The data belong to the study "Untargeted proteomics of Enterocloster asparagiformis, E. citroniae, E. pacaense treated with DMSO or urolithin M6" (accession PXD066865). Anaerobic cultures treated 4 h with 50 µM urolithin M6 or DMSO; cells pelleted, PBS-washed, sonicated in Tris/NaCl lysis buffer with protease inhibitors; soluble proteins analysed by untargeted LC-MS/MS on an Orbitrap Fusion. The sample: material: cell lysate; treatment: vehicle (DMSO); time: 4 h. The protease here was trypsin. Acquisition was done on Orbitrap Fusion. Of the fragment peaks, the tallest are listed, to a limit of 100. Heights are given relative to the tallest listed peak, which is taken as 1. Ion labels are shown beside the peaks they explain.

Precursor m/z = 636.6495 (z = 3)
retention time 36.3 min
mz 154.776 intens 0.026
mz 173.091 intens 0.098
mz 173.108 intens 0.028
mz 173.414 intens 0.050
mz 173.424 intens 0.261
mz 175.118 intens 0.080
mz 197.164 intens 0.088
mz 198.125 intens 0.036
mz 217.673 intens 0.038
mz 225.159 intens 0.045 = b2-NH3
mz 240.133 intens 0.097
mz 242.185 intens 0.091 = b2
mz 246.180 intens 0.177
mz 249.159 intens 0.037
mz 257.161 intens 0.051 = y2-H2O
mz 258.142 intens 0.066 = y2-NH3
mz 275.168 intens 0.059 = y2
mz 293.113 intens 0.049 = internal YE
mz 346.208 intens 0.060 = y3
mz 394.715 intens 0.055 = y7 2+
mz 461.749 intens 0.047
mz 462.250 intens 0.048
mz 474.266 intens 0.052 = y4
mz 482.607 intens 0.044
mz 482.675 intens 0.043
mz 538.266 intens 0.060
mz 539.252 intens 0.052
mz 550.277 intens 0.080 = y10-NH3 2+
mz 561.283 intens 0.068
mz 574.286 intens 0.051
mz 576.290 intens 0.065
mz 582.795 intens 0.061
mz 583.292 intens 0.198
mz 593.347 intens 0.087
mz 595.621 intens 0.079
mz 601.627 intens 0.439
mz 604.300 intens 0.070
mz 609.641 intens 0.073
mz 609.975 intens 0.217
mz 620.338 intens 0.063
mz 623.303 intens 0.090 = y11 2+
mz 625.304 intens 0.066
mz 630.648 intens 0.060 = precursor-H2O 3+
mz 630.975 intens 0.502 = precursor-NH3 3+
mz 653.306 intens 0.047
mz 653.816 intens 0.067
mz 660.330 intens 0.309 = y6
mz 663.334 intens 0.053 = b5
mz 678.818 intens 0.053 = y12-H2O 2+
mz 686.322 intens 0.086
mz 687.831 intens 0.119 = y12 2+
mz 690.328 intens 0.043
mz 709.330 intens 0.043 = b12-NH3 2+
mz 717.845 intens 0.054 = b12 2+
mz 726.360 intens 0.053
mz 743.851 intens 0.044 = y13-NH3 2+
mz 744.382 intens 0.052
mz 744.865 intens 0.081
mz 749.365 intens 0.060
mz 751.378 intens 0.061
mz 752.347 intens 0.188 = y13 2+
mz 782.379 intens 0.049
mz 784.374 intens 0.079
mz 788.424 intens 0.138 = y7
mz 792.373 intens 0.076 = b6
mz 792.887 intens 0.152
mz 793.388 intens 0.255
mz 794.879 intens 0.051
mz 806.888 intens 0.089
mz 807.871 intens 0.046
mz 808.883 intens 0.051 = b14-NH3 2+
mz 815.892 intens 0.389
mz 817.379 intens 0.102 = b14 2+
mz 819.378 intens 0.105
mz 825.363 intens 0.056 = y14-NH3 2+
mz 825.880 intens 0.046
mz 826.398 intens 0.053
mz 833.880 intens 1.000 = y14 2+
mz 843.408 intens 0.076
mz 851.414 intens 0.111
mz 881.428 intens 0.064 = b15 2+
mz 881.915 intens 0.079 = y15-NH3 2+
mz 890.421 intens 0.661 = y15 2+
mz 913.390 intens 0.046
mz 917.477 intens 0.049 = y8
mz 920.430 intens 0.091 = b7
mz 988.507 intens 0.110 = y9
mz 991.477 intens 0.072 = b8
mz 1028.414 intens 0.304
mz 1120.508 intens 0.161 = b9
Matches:
  KLYEEEQAEKGEQAQK (prob. 99%)
Calculated monoisotopic mass: 1906.9272 Da
Precursor error: -0.3 ppm
Explained intensity: 48%
Backbone bonds with an ion: 14 of 15
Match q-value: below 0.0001
Source protein: DegV family protein (WMQ36_29370, A0ABV1DH40)
Organism: Enterocloster hominis